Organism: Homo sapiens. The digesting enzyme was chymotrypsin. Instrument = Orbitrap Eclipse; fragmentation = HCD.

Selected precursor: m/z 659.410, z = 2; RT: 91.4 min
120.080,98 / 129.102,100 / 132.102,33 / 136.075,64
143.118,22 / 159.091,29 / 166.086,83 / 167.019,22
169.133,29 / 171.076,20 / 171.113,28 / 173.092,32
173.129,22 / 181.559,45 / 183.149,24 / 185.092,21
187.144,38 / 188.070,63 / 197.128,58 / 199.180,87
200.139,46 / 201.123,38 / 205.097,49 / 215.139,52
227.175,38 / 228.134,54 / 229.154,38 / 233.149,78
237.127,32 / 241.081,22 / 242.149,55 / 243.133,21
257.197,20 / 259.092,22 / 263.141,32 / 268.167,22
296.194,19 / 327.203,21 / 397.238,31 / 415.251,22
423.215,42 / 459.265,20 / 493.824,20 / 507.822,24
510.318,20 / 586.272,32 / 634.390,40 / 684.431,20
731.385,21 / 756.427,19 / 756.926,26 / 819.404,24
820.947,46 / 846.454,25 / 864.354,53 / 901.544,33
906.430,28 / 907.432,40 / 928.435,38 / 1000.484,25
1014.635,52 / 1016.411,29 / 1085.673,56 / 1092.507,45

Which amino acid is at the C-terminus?
It is leucine or isoleucine (L/I).

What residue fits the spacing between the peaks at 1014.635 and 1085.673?
Peak-to-peak difference 71.038; matches alanine (A), residue mass 71.037.

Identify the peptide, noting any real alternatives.
KKITYPLGLATL - secure

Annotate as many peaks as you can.
132.10 → y1
136.08 → Y immonium
215.14 → y2-H2O
233.15 → y2
257.20 → b2
507.82 → b9(2+)
634.39 → b5
684.43 → y7
901.54 → b8
1014.64 → b9
1085.67 → b10